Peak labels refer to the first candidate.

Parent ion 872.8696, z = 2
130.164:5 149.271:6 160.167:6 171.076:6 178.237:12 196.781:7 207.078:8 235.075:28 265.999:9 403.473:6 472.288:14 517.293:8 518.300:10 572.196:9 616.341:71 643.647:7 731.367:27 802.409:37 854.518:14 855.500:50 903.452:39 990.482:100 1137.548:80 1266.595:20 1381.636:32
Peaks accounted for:
  171.076 b2-64
  207.078 a2
  235.075 b2
  472.288 y4
  616.341 y6
  731.367 y7
  802.409 y8
  903.452 y9
  990.482 y10
  1137.548 y11
  1266.595 y12
  1381.636 y13
Putative peptide: M[+15.9949]SEDEFSTADGSPVTR
Posterior probability: 99%
Intensity explained: 76%
Cleavages seen: 10 of 15
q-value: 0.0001
Source protein: LOW QUALITY PROTEIN: laminin subunit alpha (LOC113499980, A0A7E5W722)
Protein positions: 1601-1616
Observed mass: 1743.725 Da
Order not fixed by the main ion series: M1-S2, G11-S12, P13-R16

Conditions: Species listed for the study: Spodoptera frugiperda and Trichoplusia ni. Sample conditions: strain: High Five; material: cells; extract: tryptic peptides, high pH reversed-phase prefractionated; method: MaxQuant Andromeda peak list, HCD FTMS. Proteins were subjected to digestion with trypsin. Processing: isotope clusters collapsed and converted to charge 1; other peaks left as measured.